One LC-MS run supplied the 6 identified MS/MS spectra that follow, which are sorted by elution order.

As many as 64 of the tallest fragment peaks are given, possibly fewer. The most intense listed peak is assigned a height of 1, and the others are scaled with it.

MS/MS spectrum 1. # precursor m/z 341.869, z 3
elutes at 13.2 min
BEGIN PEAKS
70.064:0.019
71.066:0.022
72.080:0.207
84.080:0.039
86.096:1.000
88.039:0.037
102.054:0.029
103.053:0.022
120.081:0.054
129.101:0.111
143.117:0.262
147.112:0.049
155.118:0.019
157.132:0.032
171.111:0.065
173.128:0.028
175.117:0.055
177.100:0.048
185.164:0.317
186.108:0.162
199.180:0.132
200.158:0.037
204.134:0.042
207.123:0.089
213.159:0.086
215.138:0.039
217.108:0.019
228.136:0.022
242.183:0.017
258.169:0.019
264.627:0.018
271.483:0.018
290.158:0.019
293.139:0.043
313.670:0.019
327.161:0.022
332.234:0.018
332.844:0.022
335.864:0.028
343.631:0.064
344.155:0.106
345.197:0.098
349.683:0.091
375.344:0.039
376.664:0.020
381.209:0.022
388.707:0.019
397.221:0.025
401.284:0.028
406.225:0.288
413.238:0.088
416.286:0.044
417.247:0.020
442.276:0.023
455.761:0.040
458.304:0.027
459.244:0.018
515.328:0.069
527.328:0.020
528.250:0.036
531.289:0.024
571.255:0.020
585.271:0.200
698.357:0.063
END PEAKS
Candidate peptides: {"LVLIGHSER": 0.99}
Labelled peaks:
y1 175.117
y4 528.250
y4++ 264.627
y5 585.271
y5++ 293.139
y6 698.357
y6++ 349.683
y7++ 406.225
y8++ 455.761
b2 213.159
y7-H2O++ 397.221
a2 185.164
p-H2O+++ 335.864
IG-CO internal 143.117
IG internal 171.111
imm V 72.080
imm L/I 86.096
imm E 102.054

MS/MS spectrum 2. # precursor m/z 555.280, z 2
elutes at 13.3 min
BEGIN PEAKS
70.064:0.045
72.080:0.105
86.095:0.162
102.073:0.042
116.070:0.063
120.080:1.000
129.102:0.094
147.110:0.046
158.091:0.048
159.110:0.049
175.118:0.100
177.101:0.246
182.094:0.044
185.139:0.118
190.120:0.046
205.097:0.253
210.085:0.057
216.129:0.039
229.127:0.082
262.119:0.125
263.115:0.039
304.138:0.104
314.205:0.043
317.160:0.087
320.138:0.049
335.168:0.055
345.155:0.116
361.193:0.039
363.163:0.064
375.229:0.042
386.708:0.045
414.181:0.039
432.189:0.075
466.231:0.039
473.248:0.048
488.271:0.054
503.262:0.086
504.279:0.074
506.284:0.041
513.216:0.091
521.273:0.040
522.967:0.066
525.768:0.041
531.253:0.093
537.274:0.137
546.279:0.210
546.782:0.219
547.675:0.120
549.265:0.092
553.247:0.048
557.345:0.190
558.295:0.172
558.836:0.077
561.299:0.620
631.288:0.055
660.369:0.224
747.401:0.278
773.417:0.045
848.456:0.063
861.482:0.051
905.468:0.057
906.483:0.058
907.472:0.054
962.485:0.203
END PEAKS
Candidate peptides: {"FGGTSVGSIER": 0.99}
Labelled peaks:
y1 175.118
y4 504.279
y5 561.299
y6 660.369
y7 747.401
y8 848.456
y9 905.468
y10 962.485
b2 205.097
b3 262.119
b4 363.163
b6 549.265
y1-NH3 158.091
b4-H2O 345.155
b5-H2O 432.189
b6-H2O 531.253
a2 177.101
a4 335.168
a6 521.273
p-H2O++ 546.279
imm V 72.080
imm L/I 86.095
imm F 120.080
p-H2O++ iso1 546.782

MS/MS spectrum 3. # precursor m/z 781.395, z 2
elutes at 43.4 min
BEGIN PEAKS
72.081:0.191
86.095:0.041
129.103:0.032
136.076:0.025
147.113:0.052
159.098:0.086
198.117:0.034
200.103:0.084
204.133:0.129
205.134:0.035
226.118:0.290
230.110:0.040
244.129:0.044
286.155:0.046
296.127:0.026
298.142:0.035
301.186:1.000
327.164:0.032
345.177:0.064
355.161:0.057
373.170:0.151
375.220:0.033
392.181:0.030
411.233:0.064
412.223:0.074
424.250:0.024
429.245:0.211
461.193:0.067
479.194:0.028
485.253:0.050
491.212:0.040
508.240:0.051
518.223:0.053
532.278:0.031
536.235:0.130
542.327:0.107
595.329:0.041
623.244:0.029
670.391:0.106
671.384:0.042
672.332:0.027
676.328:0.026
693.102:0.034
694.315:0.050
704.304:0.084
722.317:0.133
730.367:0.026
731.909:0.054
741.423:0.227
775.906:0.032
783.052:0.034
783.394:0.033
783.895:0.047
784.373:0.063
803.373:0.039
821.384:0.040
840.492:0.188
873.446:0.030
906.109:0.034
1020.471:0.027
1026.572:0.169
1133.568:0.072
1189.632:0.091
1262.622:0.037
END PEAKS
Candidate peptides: {"GSVEYWVAQIQPGK": 0.99}
Labelled peaks:
y1 147.113
y2 204.133
y3 301.186
y4 429.245
y5 542.327
y6 670.391
y7 741.423
y8 840.492
y9 1026.572
y10 1189.632
y10++ 595.329
b3 244.129
b4 373.170
b5 536.235
b6 722.317
b7 821.384
b9 1020.471
b10 1133.568
y1-H2O 129.103
y4-H2O 411.233
y4-NH3 412.223
b3-H2O 226.118
b4-H2O 355.161
b5-H2O 518.223
b6-H2O 704.304
b7-H2O 803.373
a4 345.177
a5 508.240
a6 694.315
AQ internal 200.103
WV internal 286.155
VEY internal 392.181
EYW internal 479.194
WVAQ internal 485.253
imm V 72.081
imm L/I 86.095
imm Y 136.076

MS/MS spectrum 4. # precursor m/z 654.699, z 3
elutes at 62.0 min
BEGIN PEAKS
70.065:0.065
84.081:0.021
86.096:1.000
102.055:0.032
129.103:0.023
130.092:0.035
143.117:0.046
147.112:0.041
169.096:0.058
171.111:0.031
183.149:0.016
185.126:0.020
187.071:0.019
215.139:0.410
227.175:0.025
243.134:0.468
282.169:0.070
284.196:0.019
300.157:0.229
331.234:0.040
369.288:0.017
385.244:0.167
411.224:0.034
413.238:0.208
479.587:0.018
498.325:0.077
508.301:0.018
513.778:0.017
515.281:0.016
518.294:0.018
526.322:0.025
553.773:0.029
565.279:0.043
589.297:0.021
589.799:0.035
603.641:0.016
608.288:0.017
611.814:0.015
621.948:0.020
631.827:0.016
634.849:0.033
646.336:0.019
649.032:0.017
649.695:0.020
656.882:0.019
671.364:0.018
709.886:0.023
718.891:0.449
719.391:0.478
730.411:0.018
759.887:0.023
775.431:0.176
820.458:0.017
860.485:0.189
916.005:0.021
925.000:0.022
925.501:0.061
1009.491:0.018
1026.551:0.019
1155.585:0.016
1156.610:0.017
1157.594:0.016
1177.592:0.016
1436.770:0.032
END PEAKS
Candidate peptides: {"LEGIIPALESSHALAEAIK": 0.99}
Labelled peaks:
y1 147.112
y3 331.234
y10 1026.551
y10++ 513.778
y11 1155.585
y12++ 634.849
y14 1436.770
y14++ 718.891
y15++ 775.431
y17++ 860.485
y18++ 925.000
b2 243.134
b3 300.157
b4 413.238
b5 526.322
y1-H2O 129.103
y14-H2O++ 709.886
y18-H2O++ 916.005
a2 215.139
a4 385.244
a5 498.325
p-NH3+++ 649.032
GI-CO internal 143.117
PA internal 169.096
GI internal 171.111
EG internal 187.071
II internal 227.175
GII internal 284.196
PALE internal 411.224
imm P 70.065
imm K-NH3 84.081
imm L/I 86.096
imm E 102.055
y14++ iso1 719.391

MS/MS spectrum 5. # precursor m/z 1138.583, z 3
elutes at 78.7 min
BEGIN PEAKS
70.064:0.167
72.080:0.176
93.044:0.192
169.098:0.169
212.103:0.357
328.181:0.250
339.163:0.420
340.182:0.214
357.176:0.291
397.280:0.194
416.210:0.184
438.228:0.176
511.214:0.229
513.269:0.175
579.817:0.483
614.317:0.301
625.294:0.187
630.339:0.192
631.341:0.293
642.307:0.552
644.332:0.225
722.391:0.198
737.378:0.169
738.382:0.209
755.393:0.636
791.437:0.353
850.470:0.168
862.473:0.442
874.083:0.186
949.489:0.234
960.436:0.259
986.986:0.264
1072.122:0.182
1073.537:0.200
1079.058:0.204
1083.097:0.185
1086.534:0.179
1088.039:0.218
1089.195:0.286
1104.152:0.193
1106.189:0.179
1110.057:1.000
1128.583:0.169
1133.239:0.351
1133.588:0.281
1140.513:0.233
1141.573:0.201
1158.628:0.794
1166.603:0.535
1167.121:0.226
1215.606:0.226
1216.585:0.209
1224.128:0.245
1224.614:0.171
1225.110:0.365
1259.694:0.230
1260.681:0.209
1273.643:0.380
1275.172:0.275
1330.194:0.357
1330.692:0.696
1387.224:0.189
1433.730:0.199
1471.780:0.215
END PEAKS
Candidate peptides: {"EAGVDGLIIVDLPPEHDAELATPAQAAGIDFIR": 0.90}
Labelled peaks:
y7 791.437
y8 862.473
y11 1158.628
y11++ 579.817
y12 1259.694
y12++ 630.339
y13 1330.692
y14++ 722.391
y21++ 1110.057
y22++ 1166.603
y23++ 1224.128
y24++ 1273.643
y25++ 1330.194
y28++ 1471.780
b4 357.176
b7 642.307
b8 755.393
b22++ 1128.583
y23-NH3++ 1215.606
b4-H2O 339.163
b6-H2O 511.214
b8-H2O 737.378
b9-H2O 850.470
a7 614.317
PA internal 169.098
GLII internal 397.280
imm P 70.064
imm V 72.080

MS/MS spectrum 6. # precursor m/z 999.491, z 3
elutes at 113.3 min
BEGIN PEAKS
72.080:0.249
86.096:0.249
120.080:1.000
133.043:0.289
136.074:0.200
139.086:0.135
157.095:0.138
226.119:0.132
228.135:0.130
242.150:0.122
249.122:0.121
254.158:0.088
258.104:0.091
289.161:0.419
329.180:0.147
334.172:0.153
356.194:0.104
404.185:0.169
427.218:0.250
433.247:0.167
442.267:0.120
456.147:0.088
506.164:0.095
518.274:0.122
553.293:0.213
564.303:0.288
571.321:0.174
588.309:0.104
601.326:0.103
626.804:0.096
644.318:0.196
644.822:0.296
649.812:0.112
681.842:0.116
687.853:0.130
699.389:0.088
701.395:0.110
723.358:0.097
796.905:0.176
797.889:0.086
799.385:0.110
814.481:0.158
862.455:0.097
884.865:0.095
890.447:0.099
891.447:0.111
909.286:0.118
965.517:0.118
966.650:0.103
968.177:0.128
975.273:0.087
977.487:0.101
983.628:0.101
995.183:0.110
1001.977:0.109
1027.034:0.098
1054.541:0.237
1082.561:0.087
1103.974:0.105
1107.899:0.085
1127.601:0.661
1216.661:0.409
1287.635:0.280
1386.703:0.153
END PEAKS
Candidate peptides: {"YGLVFFYPLDFTFVC(+57.02)PSELIALDNR": 0.99}
Labelled peaks:
y2 289.161
y3 404.185
y5 588.309
y6 701.395
y7 814.481
y10 1127.601
y10++ 564.303
y11 1287.635
y11++ 644.318
y12 1386.703
y15++ 891.447
b3 334.172
b4 433.247
b7 890.447
b9-H2O 1082.561
FT internal 249.122
PSEL internal 427.218
imm V 72.080
imm L/I 86.096
imm F 120.080
imm C(cam) 133.043
imm Y 136.074
y11++ iso1 644.822

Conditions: The sample was sourced from Pseudomonas taiwanensis. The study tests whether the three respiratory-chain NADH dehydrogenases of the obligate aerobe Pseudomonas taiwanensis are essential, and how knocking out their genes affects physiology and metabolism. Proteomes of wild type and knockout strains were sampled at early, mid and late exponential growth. Cells sampled at OD600 0.5, 2.5 and after glucose depletion; proteins extracted from biomass and prepared for shotgun proteomics by a published protocol; LC-MS on an Agilent 6550 iFunnel Q-TOF. Digestion of the proteins employed trypsin. The instrument in this experiment was 6550 iFunnel Q-TOF LC/MS.